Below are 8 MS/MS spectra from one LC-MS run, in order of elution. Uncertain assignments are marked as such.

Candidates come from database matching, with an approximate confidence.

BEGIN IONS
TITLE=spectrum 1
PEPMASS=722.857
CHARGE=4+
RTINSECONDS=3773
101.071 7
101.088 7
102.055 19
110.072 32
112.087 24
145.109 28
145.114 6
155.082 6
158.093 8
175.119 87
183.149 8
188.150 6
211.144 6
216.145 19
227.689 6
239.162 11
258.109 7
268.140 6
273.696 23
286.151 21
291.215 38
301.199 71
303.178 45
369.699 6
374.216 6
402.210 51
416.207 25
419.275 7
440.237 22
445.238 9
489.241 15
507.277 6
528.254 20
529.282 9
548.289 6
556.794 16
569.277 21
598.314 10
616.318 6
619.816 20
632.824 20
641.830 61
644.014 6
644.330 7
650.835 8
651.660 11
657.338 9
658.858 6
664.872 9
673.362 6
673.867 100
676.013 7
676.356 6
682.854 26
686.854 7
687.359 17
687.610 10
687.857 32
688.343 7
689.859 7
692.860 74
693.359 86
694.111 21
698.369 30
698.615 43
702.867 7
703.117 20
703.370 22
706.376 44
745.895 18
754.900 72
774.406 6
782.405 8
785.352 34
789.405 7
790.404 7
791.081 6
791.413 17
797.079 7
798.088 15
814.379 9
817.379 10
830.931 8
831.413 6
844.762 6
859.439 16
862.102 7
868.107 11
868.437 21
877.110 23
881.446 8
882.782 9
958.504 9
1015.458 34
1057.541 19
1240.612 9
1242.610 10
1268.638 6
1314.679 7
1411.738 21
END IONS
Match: (+144.10)-AADSGERPLATS(+79.97)PPGTVK(+144.10)SEEHQR
Posterior probability: 0.85
Competing matches: (+144.10)-AADSGERPLAT(+79.97)SPPGTVK(+144.10)SEEHQR 0.15
Localization is not certain.
Taxon: Mus musculus
Explained peaks, assuming the first: 175.119 is y(1), 754.900 is y(12)^2, 641.830 is b(12)-98^2, 402.210 is b(3), 303.178 is y(2), 706.376 is y(11)^2, 698.615 is precursor-98^4 M+1, 785.352 is y(6), 110.072 is immonium H, 698.369 is precursor-98^4, 145.109 is whole tag, 416.207 is b(7)^2, 112.087 is immonium R-17, 440.237 is y(3), 1411.738 is y(11), 569.277 is y(4), 286.151 is y(2)-17, 528.254 is b(5)-18, 1057.541 is y(7), 216.145 is b(1), 102.055 is immonium E, 745.895 is y(12)-18^2, 556.794 is b(10)^2, 489.241 is b(4), 598.314 is b(11)-18^2, 529.282 is y(7)^2, 814.379 is b(7)-17, 158.093 is y(1)-17, 1314.679 is y(10), 101.071 is immonium Q, 789.405 is y(13)-98^2, 831.413 is b(7), 374.216 is a(3), 188.150 is a(1), 548.289 is b(10)-17^2

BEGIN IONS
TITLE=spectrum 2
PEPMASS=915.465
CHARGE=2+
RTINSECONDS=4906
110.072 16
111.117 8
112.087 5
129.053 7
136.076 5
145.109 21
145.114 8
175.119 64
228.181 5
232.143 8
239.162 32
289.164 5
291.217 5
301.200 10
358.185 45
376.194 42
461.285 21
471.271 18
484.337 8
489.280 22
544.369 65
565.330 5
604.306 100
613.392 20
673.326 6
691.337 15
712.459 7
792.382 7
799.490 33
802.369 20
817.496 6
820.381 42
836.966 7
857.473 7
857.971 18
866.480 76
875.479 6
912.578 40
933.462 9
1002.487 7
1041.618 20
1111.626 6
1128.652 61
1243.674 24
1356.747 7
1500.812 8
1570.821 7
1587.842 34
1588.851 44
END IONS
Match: (+144.10)-SGSLDSELSVS(+79.97)PK(+144.10)R
Posterior probability: 0.98
Competing matches: none close
Taxon: Mus musculus
Explained peaks: 604.306 is b(5), 866.480 is precursor-98^2, 544.369 is y(3), 175.119 is y(1), 1128.652 is y(9)-98, 358.185 is b(3)-18, 376.194 is b(3), 820.381 is b(7), 912.578 is y(7)-98, 799.490 is y(6)-98, 1243.674 is y(10)-98, 489.280 is b(4), 461.285 is a(4), 145.109 is whole tag, 1041.618 is y(8)-98, 613.392 is y(4)-98, 802.369 is b(7)-18, 471.271 is b(4)-18, 691.337 is b(6), 933.462 is b(8), 1500.812 is y(13)-98, 232.143 is b(1), 1002.487 is b(9)-18, 712.459 is y(5)-98, 792.382 is a(7), 673.326 is b(6)-18, 112.087 is immonium R-17, 289.164 is b(2)

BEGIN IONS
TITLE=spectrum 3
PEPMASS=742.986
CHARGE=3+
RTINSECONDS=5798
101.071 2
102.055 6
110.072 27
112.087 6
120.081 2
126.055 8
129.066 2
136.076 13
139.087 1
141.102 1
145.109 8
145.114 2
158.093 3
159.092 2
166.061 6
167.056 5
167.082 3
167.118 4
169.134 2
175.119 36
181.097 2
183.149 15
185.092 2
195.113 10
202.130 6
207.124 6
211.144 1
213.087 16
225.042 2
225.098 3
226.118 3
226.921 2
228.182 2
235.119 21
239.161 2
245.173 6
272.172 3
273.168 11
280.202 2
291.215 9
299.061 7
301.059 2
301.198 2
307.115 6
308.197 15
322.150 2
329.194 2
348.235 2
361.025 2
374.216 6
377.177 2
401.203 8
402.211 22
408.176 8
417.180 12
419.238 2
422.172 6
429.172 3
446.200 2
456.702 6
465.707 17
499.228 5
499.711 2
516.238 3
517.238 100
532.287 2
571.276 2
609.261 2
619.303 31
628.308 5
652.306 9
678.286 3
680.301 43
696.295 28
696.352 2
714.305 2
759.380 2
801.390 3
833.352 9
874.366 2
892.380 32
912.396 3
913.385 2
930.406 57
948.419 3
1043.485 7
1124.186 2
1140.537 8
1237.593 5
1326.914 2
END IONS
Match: (+144.10)-GAEDYPDPPLPHSYS(+79.97)SDR
Posterior probability: 0.85
Competing matches: (+144.10)-GAEDYPDPPLPHS(+79.97)YSSDR 0.10; (+144.10)-GAEDYPDPPLPHSYSS(+79.97)DR 0.05
Localization is not certain.
Taxon: Mus musculus
Explained peaks, assuming the first: 517.238 is b(4), 930.406 is y(8)-98, 680.301 is b(5), 175.119 is y(1), 892.380 is b(7), 619.303 is y(11)-98^2, 696.295 is y(6)-98, 110.072 is immonium H, 402.211 is b(3), 235.119 is internal-PH, 465.707 is y(8)-98^2, 213.087 is internal-PD, 308.197 is internal-PPL, 183.149 is internal-PL-28, 136.076 is immonium Y, 417.180 is y(7)-98^2, 273.168 is b(2), 195.113 is internal-PP, 833.352 is y(7)-98, 652.306 is a(5), 1140.537 is y(10)-98, 145.109 is whole tag, 1043.485 is y(9)-98, 112.087 is immonium R-17, 202.130 is b(1), 207.124 is internal-PH-28, 102.055 is immonium E, 374.216 is a(3), 245.173 is a(2), 1237.593 is y(11)-98, 499.228 is b(4)-18, 167.118 is internal-PP-28, 225.098 is internal-HS, 158.093 is y(1)-17, 874.366 is b(7)-18, 609.261 is y(5)-98, 377.177 is y(3), 446.200 is y(4)-98, 532.287 is internal-PLPHS, 185.092 is internal-PD-28, 322.150 is internal-PHS, 211.144 is internal-PL

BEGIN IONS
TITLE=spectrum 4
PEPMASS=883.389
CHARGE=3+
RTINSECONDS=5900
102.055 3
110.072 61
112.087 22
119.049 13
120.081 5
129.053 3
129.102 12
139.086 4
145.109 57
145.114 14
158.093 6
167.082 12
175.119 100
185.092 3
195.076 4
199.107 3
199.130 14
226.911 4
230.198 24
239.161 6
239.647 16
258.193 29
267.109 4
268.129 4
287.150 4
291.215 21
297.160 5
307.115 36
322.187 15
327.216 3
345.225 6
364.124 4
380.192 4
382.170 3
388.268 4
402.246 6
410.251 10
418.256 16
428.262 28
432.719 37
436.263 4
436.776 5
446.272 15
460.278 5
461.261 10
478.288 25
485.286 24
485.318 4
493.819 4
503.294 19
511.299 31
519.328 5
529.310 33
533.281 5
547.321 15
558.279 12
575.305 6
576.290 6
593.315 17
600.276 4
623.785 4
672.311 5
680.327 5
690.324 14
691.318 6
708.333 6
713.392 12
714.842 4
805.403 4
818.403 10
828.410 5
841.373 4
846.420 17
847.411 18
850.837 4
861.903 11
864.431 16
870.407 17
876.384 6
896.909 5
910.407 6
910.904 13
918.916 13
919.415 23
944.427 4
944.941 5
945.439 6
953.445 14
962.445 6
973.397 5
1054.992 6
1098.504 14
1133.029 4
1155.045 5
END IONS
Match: (+144.10)-LSTTPS(+79.97)PTNS(+79.97)LHEDGVDDFRR
Posterior probability: 0.55
Competing matches: (+144.10)-LSTTPS(+79.97)PT(+79.97)NSLHEDGVDDFRR 0.40
Localization is not certain.
Taxon: Mus musculus
Explained peaks, assuming the first: 175.119 is y(1), 110.072 is immonium H, 145.109 is whole tag, 432.719 is y(7)^2, 529.310 is b(4)-18, 258.193 is b(1), 428.262 is b(3)-18, 478.288 is y(3), 230.198 is a(1), 112.087 is immonium R-17, 847.411 is y(7)-17, 593.315 is y(4), 870.407 is y(15)-98^2, 846.420 is y(7)-18, 864.431 is y(7), 239.647 is y(3)^2, 547.321 is b(4), 446.272 is b(3), 690.324 is y(5)-18, 713.392 is b(6)-98, 461.261 is y(3)-17, 575.305 is y(4)-18, 345.225 is b(2), 158.093 is y(1)-17, 691.318 is y(5)-17, 576.290 is y(4)-17, 460.278 is y(3)-18, 297.160 is y(4)^2, 120.081 is immonium F, 519.328 is a(4), 267.109 is internal-HE, 380.192 is internal-LHE, 327.216 is b(2)-18, 199.107 is internal-TP, 102.055 is immonium E

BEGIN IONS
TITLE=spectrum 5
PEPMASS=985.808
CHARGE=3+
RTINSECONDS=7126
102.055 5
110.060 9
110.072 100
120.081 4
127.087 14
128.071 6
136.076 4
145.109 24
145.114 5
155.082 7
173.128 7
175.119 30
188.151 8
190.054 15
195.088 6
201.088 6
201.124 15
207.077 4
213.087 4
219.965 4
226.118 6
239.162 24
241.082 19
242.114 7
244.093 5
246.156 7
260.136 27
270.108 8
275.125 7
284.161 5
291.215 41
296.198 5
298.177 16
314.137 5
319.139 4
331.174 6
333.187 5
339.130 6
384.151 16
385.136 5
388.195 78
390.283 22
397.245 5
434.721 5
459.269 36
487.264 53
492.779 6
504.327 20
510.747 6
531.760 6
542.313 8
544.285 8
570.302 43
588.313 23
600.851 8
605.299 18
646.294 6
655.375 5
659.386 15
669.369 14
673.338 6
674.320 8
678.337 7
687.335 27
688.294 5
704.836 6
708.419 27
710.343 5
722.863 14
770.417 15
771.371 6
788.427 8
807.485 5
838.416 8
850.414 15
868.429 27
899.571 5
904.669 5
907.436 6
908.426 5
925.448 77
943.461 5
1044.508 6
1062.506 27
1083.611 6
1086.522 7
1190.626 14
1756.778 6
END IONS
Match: (+144.10)-DAGVTVTLTVVAEEEHHGPPS(+79.97)GTNSAR
Posterior probability: 0.98
Competing matches: none close
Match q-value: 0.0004
Taxon: Mus musculus
Explained peaks: 110.072 is immonium H, 388.195 is b(3), 925.448 is y(10)-98, 487.264 is b(4), 570.302 is b(5)-18, 459.269 is a(4), 175.119 is y(1), 1062.506 is y(11)-98, 868.429 is y(9)-98, 260.136 is b(1), 145.109 is whole tag, 588.313 is b(5), 605.299 is y(6), 201.124 is internal-VT, 770.417 is b(7)-18, 127.087 is internal-GP-28, 669.369 is b(6)-18, 788.427 is b(7), 674.320 is y(7)-98, 155.082 is internal-GP, 246.156 is y(2), 173.128 is internal-VT-28, 275.125 is internal-HH, 195.088 is internal-HG, 201.088 is internal-AE, 1083.611 is b(10)-18, 771.371 is y(8)-98, 531.760 is y(11)-98^2, 331.174 is b(2), 102.055 is immonium E, 434.721 is y(9)-98^2, 333.187 is y(3)

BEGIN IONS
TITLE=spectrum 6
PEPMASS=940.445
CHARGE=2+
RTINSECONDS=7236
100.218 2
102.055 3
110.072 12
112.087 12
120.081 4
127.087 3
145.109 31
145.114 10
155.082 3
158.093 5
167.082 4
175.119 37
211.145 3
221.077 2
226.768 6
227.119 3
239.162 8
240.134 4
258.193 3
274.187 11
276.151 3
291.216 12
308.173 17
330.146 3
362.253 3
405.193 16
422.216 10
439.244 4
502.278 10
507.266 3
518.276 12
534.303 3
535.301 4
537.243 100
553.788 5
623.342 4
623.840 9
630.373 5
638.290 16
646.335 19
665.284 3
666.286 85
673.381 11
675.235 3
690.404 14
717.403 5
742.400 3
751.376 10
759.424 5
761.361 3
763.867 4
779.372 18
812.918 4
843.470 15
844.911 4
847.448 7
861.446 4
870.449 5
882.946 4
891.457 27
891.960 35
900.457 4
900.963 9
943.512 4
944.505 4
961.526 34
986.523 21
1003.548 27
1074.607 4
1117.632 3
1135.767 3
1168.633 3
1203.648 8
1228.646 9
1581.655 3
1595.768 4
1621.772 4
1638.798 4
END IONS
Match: (+144.10)-YGGDEIPFS(+79.97)PYRVR
Posterior probability: 0.99
Competing matches: none close
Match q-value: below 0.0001
Taxon: Mus musculus
Explained peaks: 537.243 is b(4), 666.286 is b(5), 175.119 is y(1), 891.960 is precursor-98^2 M+1, 145.109 is whole tag, 1003.548 is y(8)-98, 891.457 is precursor-98^2, 779.372 is b(6), 308.173 is b(1), 638.290 is a(5), 690.404 is y(5), 112.087 is immonium R-17, 673.381 is y(5)-17, 274.187 is y(2), 751.376 is a(6), 422.216 is b(3), 502.278 is y(8)-98^2, 158.093 is y(1)-17, 759.424 is y(6)-98, 120.081 is immonium F, 623.342 is y(10)-98^2, 761.361 is b(6)-18, 211.145 is internal-IP, 102.055 is immonium E

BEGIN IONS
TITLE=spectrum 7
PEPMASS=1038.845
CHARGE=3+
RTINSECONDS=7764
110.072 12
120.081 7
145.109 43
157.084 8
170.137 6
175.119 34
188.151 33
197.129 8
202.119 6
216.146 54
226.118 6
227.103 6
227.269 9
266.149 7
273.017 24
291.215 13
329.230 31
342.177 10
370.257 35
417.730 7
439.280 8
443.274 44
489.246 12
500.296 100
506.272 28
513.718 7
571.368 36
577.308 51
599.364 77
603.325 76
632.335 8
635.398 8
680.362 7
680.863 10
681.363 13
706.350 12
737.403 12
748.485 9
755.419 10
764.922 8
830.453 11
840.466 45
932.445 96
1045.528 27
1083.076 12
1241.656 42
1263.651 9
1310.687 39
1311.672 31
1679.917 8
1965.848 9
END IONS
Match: (+144.10)-ALNGVSS(+79.97)PVSSNPK(+144.10)S(+79.97)PVLPEEAPFSR
Posterior probability: 0.80
Competing matches: (+144.10)-ALNGVS(+79.97)SPVSSNPK(+144.10)S(+79.97)PVLPEEAPFSR 0.15
Localization is not certain.
Taxon: Mus musculus
Explained peaks, assuming the first: 500.296 is b(4), 932.445 is y(8), 599.364 is b(5), 216.146 is b(1), 577.308 is y(5), 840.466 is y(14)-98^2, 443.274 is b(3), 145.109 is whole tag, 1241.656 is y(11), 1310.687 is y(12)-98, 571.368 is a(5), 370.257 is internal-PK(+144.10), 175.119 is y(1), 188.151 is a(1), 329.230 is b(2), 506.272 is y(4), 1045.528 is y(9), 706.350 is y(6), 489.246 is y(4)-17, 755.419 is b(7)-98, 197.129 is internal-PV, 1679.917 is y(14)-98, 120.081 is immonium F, 227.103 is internal-PE

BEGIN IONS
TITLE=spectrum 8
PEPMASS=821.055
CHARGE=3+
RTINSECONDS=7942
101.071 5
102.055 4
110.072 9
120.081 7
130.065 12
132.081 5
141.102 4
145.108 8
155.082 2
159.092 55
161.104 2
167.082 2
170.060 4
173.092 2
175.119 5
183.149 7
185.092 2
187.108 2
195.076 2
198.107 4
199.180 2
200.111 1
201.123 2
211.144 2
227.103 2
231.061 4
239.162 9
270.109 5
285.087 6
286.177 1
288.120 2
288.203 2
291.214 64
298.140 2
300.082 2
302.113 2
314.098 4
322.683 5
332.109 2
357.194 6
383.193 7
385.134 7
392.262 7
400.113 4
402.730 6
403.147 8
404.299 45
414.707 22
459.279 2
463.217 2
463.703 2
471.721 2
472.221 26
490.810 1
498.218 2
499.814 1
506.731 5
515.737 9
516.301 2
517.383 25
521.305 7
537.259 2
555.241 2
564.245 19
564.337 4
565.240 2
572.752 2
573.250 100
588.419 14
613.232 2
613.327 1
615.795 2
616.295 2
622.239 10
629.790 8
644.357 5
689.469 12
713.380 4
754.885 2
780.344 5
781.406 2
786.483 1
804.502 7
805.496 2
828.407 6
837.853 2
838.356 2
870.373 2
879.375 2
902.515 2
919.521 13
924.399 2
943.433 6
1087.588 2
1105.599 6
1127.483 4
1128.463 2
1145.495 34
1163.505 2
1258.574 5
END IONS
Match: (+144.10)-RGTGQS(+79.97)DDSDIWDDTALIK(+144.10)
Posterior probability: 0.99
Competing matches: none close
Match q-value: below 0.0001
Taxon: Mus musculus
Explained peaks: 573.250 is b(10)-98^2, 291.214 is y(1), 159.092 is immonium W, 404.299 is y(2), 1145.495 is b(10)-98, 472.221 is b(8)-98^2, 517.383 is y(3), 414.707 is b(7)-98^2, 588.419 is y(4), 919.521 is y(7), 689.469 is y(5), 622.239 is b(10)^2, 515.737 is b(9)-98^2, 629.790 is b(11)-98^2, 403.147 is internal-DDTA, 145.108 is whole tag, 804.502 is y(6), 1105.599 is y(8), 943.433 is b(8)-98, 828.407 is b(7)-98, 357.194 is b(6)-98^2, 1258.574 is b(11)-98, 644.357 is b(5), 780.344 is b(13)-98^2, 322.683 is b(5)^2, 270.109 is internal-DTA-18, 101.071 is immonium Q, 713.380 is b(6)-98, 314.098 is internal-DDT-18, 231.061 is internal-DD, 838.356 is b(14)-98^2 M+1, 288.120 is internal-DTA, 173.092 is internal-TA, 516.301 is b(4), 837.853 is b(14)-98^2, 613.232 is b(10)-18^2, 302.113 is internal-WD, 332.109 is internal-DDT, 459.279 is b(3), 1087.588 is y(8)-18, 155.082 is internal-TA-18, 286.177 is internal-TAL, 786.483 is y(6)-18

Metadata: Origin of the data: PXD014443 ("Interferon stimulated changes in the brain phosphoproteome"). Material from Mus musculus was analysed. Urea/thiourea lysis, reduction/alkylation, trypsin digestion, 4-plex iTRAQ labelling, phosphopeptide enrichment into single, multi and non-phosphorylated pools, offline HILIC fractionation (10 fractions), DDA on Q Exactive Plus. Conditions of this sample: material: primary astrocytes; extract: singly phosphorylated peptides; fraction: 2. Enzyme: trypsin.